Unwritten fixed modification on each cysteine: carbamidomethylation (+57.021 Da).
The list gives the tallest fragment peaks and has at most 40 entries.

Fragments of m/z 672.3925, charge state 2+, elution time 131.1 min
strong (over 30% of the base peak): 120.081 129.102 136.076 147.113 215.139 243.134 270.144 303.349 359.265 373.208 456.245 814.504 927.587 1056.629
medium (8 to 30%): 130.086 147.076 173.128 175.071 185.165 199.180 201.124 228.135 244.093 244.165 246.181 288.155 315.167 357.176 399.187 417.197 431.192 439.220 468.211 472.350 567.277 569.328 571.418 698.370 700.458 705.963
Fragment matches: y1 +K 147.11 | y2 +V 246.18 | y3 +L 359.27 | y4 +L 472.35 | y5 +V 571.42 | y6 +E 700.46 | y7 +N 814.50 | y8 +L 927.59 | y9 +E 1056.63 | b2 +SS 175.07 | b3 +I 288.16 | b4 +E 417.20 | y1-18 129.10 | y1-17 130.09 | b3-18 270.14 | b4-18 399.19 | a2 147.08 | int SI-28 173.13 | int SI 201.12 | int IE-28 215.14 | int LN 228.14 | int IE 243.13 | int NE 244.09 | int ELN 357.18 | int LNEV 456.25
Peptide: SSIELNEVLLVK
Match confidence: 0.99
Mods: none | Chemical formula: C60H106N14O20 | Calculated mass: 1342.7708 Da | Precursor error: -0.2 ppm | Cleavages seen: 10 of 11 | Measured neutral mass: 1342.770 Da | Residues whose order the peaks leave open: none

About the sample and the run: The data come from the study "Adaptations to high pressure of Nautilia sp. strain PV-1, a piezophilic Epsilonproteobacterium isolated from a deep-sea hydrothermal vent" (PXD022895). The sample is from Nautilia sp. PV-1. Cells lysed in Laemmli buffer with sonication and urea, SDS-PAGE gel bands trypsin-digested, peptides desalted on a precolumn and separated on a 75 µm nano column; label-free spectral counting on Q Exactive HF with nanoelectrospray. Experimental condition: strain: PV-1; material: cells; genome: NZ_CP026530. The sample was digested using trypsin. Acquisition was done on Q Exactive HF.